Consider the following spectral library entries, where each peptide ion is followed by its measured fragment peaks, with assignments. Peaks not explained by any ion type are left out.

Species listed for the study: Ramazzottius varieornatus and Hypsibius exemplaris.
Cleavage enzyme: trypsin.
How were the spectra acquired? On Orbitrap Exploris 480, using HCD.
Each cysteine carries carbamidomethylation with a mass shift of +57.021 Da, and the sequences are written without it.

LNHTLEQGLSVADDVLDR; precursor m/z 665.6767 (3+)
<peaks>
803.390/10000 [y(7)]
989.489/5869 [y(9)]
732.353/4670 [y(6)]
893.447/3821 [b(8)]
902.459/2996 [y(8)]
617.327/2812 [y(5)]
175.119/2534 [y(1)]
1075.557/2073 [b(10)-H2O]
159.113/1921 [internal-SV-CO]
502.299/1726 [y(4)]
708.370/1488 [b(6)]
403.230/1345 [y(3)]
538.281/1111 [b(10)-H2O(2+)]
187.108/978 [internal-SV]
447.227/966 [b(8)(2+)]
1006.524/914 [b(9)]
876.424/908 [b(8)-NH3]
836.424/904 [b(7)]
466.241/887 [b(4)]
365.193/728 [b(3)]
579.322/720 [b(5)]
1093.567/690 [b(10)]
1159.595/631 [y(11)]
561.316/630 [b(5)-H2O]
971.486/576 [y(9)-H2O]
547.286/534 [b(10)(2+)]
240.133/525 [internal-GLS-H2O]
438.226/497 [b(8)-H2O(2+)]
302.099/472 [internal-ADD]
875.437/427 [b(8)-H2O]
290.146/393 [y(2)]
171.113/367 [internal-GL]
258.145/361 [internal-GLS]
503.772/352 [b(9)(2+)]
373.173/326 [internal-SVAD]
690.361/312 [b(6)-H2O]
978.542/309 [a(9)]
183.114/304 [internal-LS-H2O]
386.205/289 [y(3)-NH3]
1102.575/287 [y(10)]
158.092/282 [y(1)-NH3]
201.123/277 [internal-LS]
258.110/258 [internal-EQ]
</peaks>
ID confidence: 99%

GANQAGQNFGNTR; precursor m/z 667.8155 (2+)
<peaks>
893.422/10000 [y(8)]
964.460/7339 [y(9)]
243.109/3372 [b(3)]
708.343/2844 [y(6)]
447.232/1978 [y(4)]
594.300/1787 [y(5)]
836.403/1421 [y(7)]
876.393/1204 [y(8)-NH3]
1092.522/1172 [y(10)]
226.082/939 [b(3)-NH3]
371.168/906 [b(4)]
354.140/895 [b(4)-NH3]
425.181/851 [b(5)-NH3]
1075.487/839 [y(10)-NH3]
442.205/791 [b(5)]
175.119/682 [y(1)]
537.758/682 [y(10)-H2O(2+)]
947.433/610 [y(9)-NH3]
314.146/550 [internal-ANQ]
276.166/540 [y(2)]
186.088/452 [internal-AN]
225.099/355 [b(3)-H2O]
659.305/352 [prec-NH3(2+)]
819.379/348 [y(7)-NH3]
390.210/339 [y(3)]
353.156/317 [b(4)-H2O]
200.103/314 [internal-QA]
691.316/269 [y(6)-NH3]
577.273/262 [y(5)-NH3]
603.784/227 [y(11)(2+)]
482.200/219 [b(6)-NH3]
499.229/184 [b(6)]
215.114/172 [a(3)]
414.213/171 [a(5)]
875.406/170 [y(8)-H2O]
</peaks>
ID confidence: 99%